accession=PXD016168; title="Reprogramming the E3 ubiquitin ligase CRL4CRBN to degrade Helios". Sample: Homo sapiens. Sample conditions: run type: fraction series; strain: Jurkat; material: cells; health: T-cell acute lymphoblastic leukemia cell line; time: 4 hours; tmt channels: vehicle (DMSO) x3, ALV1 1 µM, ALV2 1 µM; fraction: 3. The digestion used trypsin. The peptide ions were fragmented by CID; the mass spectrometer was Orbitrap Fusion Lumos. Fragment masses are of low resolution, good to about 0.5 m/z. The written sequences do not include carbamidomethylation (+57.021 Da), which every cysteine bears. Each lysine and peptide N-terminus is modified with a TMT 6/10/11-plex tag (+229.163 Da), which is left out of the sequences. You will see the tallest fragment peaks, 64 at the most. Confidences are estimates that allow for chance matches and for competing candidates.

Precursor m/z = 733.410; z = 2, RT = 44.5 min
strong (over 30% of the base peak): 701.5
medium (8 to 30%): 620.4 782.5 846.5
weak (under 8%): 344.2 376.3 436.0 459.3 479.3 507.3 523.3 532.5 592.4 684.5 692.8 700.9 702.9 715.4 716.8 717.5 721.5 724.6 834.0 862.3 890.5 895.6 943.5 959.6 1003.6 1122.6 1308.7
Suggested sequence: NYLPPEM[Oxidation]K, probability 0.99
PTMs: oxidation on M7
Explained intensity: 31%
Backbone bonds with an ion: 5 of 7
Protein match: Sister chromatid cohesion protein PDS5 homolog B (PDS5B, Q9NTI5)
Location: 1110-1117
Precursor neutral mass: 1464.805 Da
Stretches of unproven order: P4-E6
Fragment ions:
344.2 b1
376.3 y1
479.3 a2
507.3 b2
523.3 y2
592.4 a3
620.4 b3
724.6 precursor-H2O^2
846.5 y5
943.5 b6
959.6 y6